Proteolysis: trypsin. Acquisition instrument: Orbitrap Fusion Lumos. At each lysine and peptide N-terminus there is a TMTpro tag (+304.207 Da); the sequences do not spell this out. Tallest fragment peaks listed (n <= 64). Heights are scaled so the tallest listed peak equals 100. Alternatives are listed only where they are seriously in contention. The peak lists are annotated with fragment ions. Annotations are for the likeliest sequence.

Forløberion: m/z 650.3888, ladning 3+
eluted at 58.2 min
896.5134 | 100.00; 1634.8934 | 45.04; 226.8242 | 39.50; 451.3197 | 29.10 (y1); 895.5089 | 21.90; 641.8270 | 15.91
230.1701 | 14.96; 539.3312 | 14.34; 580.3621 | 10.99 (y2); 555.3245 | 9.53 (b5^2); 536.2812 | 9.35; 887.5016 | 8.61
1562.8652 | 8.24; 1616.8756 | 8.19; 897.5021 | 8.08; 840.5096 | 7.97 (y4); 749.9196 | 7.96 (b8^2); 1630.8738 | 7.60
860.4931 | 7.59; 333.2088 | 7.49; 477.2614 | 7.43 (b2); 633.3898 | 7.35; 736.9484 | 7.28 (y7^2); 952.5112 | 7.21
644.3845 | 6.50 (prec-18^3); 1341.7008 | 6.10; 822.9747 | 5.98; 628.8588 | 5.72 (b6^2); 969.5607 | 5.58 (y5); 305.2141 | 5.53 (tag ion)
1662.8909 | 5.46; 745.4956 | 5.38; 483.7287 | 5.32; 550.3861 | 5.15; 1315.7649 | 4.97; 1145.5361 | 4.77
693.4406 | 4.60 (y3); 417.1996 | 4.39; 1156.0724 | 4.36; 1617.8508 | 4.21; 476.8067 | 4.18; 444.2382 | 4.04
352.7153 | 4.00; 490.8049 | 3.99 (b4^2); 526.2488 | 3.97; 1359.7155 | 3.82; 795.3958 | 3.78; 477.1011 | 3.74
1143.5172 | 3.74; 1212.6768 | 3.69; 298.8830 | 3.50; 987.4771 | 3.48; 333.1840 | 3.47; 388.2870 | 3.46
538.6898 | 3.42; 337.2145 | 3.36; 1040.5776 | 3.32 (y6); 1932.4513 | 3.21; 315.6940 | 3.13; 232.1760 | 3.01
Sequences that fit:
1. GDKAEFIEK (prob. 0.99)
Elemental formula: C70[13C]21H148N14[15N]6O25
Calculated mass: 1948.1451 Da
Error: -0.3 ppm
Share of listed intensity explained: 20%
Measured neutral mass: 1948.145 Da